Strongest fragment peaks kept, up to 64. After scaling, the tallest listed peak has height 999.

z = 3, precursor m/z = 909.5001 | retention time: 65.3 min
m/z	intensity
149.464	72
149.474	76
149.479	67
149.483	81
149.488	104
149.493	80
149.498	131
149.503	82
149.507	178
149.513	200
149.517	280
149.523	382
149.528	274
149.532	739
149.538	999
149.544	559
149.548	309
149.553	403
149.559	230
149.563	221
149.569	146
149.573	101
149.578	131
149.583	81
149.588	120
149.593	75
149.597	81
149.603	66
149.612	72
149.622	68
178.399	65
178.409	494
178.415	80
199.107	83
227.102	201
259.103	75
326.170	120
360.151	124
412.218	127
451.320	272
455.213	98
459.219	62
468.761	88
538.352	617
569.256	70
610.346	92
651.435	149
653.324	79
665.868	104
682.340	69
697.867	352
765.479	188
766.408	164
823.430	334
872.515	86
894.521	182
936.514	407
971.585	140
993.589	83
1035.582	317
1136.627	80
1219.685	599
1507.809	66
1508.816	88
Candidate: (+304.21)-M(+15.99)NSLGLVTSNGLPEVENLSK(+304.21) (high)
Modifications: a TMTpro tag on the N-terminus, oxidation on M1 and a TMTpro tag on K20 | Molecular formula: C105[13C]14H202N26[15N]4O39S | Theoretical neutral mass: 2725.4817 Da | Protein match: Retinoblastoma-associated protein (RB1, P06400) | Protein's organism: Homo sapiens | Precursor neutral mass: 2725.478 Da | Peptide ends: one end was not made by the enzyme | Stretches of unproven order: M1-S3, S9-L12, P13-E14
Assignments: 538.352 (y2), 1219.685 (y8), 936.514 (b6), 823.430 (b5), 1035.582 (b7), 451.320 (y1), 765.479 (y4), 894.521 (y5), 766.408 (b4), 651.435 (y3), 971.585 (b7-CH4SO), 360.151 (int. TSNG), 326.170 (int. PEV), 455.213 (int. PEVE), 610.346 (y8²⁺), 1508.816 (b12 iso1), 872.515 (b6-CH4SO), 993.589 (y6), 1136.627 (b8), 653.324 (b3), 259.103 (int. SNG), 569.256 (int. PEVEN), 682.340 (int. PEVENL), 1507.809 (b12)

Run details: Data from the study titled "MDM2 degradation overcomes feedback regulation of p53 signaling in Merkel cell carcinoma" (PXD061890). Sample origin: Homo sapiens. The sample was digested using trypsin. Instrument = Orbitrap Fusion Lumos; fragmentation = HCD.